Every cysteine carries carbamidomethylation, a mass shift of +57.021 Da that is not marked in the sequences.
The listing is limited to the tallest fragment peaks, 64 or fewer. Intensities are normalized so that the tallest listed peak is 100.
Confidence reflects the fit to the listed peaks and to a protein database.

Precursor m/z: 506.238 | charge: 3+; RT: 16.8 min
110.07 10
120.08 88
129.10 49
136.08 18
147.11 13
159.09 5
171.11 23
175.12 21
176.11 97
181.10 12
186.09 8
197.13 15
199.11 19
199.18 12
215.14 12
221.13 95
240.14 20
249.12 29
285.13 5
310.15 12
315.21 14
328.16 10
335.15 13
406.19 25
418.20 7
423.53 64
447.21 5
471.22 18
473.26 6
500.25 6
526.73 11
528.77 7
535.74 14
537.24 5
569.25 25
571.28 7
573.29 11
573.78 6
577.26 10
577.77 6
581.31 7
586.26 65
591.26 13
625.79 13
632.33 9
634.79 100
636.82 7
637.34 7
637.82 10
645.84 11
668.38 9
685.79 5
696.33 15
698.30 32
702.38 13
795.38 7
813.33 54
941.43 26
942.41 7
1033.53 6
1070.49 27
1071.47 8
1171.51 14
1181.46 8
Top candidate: FTPTEKDEYACR (prob. 99%)
Chemical formula: C65H97N17O23S
Calculated mass: 1515.6664 Da
Intensity explained: 64%
Bonds covered: 10 of 11
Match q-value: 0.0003
Taxon: Homo sapiens
Measured neutral mass: 1515.692 Da
Assigned peaks: imm. F = 120.08, imm. Y = 136.08, internal-TP-CO = 171.11, y1 = 175.12, internal-TP-H2O = 181.10, internal-TP = 199.11, a2 = 221.13, b2 = 249.12, y4++ = 285.13, internal-PTE = 328.16, y2 = 335.15, y3 = 406.19, y10+++ = 423.53, y7++ = 471.22, y8-H2O++ = 526.73, y8++ = 535.74, y4 = 569.25, internal-PTEKD = 571.28, y9-H2O++ = 577.26, y9++ = 586.26, y10-H2O++ = 625.79, y10++ = 634.79, y5 = 698.30, y6 = 813.33, y7 = 941.43, y8 = 1070.49, y9 = 1171.51

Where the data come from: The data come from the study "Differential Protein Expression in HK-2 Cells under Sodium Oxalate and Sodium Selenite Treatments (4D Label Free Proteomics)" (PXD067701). This sample is of Homo sapiens origin. Experimental condition: strain: HK-2; material: cells; treatment: sodium oxalate. Proteolysis: trypsin. Fragmentation was carried out by HCD, with Q Exactive as the instrument.